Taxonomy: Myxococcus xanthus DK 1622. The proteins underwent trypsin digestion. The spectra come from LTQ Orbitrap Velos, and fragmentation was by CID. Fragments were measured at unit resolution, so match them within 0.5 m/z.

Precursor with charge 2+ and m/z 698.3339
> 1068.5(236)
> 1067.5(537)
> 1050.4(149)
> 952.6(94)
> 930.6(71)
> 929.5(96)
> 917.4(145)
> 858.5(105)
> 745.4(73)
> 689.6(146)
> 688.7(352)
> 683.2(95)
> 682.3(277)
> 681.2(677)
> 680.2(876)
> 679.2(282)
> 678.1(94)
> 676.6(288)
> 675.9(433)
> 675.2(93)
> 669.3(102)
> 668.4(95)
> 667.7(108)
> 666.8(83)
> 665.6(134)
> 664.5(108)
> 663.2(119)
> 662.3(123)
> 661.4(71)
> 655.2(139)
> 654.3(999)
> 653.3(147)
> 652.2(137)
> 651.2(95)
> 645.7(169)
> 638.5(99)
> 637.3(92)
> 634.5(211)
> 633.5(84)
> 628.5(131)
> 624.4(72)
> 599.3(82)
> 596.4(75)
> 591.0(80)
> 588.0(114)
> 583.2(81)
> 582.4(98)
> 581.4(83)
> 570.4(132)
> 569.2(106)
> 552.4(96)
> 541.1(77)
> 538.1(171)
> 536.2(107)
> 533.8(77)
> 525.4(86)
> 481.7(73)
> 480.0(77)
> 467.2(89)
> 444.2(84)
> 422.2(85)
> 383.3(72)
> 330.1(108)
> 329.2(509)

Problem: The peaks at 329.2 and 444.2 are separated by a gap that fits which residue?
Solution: Measured gap 115.0 versus residue mass 115.0: a match to aspartate (D).

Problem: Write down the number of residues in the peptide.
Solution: 13 residues.

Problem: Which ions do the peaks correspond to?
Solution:
y3: 329.2
y4: 444.2
y7: 745.4
y8: 858.5
y9: 929.5
y10²⁺: 533.8
y11²⁺: 591.0
b4: 467.2
b5: 538.1
b6: 651.2
b9: 952.6
b10: 1067.5
b10-NH3: 1050.4
y9 M+1: 930.6
b10 M+1: 1068.5

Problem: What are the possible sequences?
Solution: NTNHALTAEDPGR
Estimated probability: 99%